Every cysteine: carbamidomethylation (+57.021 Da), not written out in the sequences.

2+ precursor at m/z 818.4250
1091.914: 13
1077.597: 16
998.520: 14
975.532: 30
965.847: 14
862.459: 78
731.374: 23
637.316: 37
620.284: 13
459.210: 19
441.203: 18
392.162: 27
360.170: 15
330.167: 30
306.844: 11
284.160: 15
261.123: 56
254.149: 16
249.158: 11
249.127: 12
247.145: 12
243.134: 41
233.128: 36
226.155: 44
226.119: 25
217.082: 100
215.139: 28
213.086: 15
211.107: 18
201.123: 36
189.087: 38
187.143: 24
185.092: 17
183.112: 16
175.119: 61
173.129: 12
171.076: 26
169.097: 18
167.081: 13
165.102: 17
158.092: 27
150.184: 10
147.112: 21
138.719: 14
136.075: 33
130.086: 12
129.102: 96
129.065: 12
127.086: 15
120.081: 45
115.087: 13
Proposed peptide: TDLETTLPKPYMAR (high)
Modifications: none | Calculated mass: 1634.8338 Da | Mass error: +1.0 ppm | Share of listed intensity explained: 40%
Identified fragments:
1091.914: 13 = unassigned
1077.597: 16 = unassigned
998.520: 14 = unassigned
975.532: 30 = y8
965.847: 14 = unassigned
862.459: 78 = y7
731.374: 23 = b13^2+
637.316: 37 = y5
620.284: 13 = y5-17
459.210: 19 = b4
441.203: 18 = b4-18
392.162: 27 = int. PYM
360.170: 15 = y3-17
330.167: 30 = b3
306.844: 11 = unassigned
284.160: 15 = unassigned
261.123: 56 = unassigned
254.149: 16 = unassigned
249.158: 11 = unassigned
249.127: 12 = unassigned
247.145: 12 = unassigned
243.134: 41 = unassigned
233.128: 36 = unassigned
226.155: 44 = unassigned
226.119: 25 = unassigned
217.082: 100 = b2
215.139: 28 = unassigned
213.086: 15 = unassigned
211.107: 18 = unassigned
201.123: 36 = unassigned
189.087: 38 = a2
187.143: 24 = unassigned
185.092: 17 = unassigned
183.112: 16 = unassigned
175.119: 61 = y1
173.129: 12 = unassigned
171.076: 26 = unassigned
169.097: 18 = unassigned
167.081: 13 = unassigned
165.102: 17 = unassigned
158.092: 27 = y1-17
150.184: 10 = unassigned
147.112: 21 = unassigned
138.719: 14 = unassigned
136.075: 33 = imm(Y)
130.086: 12 = unassigned
129.102: 96 = unassigned
129.065: 12 = unassigned
127.086: 15 = unassigned
120.081: 45 = unassigned
115.087: 13 = unassigned

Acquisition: Protein cleavage by trypsin. Fragmentation technique: HCD.